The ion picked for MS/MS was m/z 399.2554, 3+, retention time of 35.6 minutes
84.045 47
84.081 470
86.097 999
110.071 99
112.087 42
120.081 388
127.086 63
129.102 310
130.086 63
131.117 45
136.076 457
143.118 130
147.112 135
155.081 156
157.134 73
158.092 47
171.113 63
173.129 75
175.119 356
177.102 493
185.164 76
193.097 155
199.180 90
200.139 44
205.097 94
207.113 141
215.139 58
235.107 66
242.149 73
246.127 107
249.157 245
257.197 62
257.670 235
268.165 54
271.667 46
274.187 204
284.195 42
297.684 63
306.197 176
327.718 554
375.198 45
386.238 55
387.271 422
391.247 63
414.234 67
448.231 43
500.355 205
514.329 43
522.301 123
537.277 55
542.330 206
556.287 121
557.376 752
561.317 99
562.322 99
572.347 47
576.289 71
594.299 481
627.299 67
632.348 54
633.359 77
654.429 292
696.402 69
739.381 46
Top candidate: KKDGLPGLLVR [low]; alternatively KKDGLPGLIVR [low]
Mass alone cannot separate the I and L versions.
Ion assignments (first sequence): 84.081 [K-NH3 immonium], 86.097 [L/I immonium], 112.087 [R-NH3 immonium], 127.086 [internal PG-CO], 129.102 [b2²⁺], 143.118 [internal GL-CO], 155.081 [internal PG], 158.092 [y1-NH3], 171.113 [internal GL], 175.119 [y1], 257.197 [b2], 268.165 [internal GLP], 271.667 [b5²⁺], 274.187 [y2], 284.195 [internal GLL], 327.718 [y6²⁺], 387.271 [y3], 414.234 [internal KDGL], 500.355 [y4], 542.330 [b5], 557.376 [y5], 654.429 [y6], 696.402 [b7]

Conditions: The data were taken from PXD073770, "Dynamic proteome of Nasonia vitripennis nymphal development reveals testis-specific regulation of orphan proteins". Material from Nasonia vitripennis was analysed. The digest was prepared with trypsin. The instrument used was Q Exactive HF.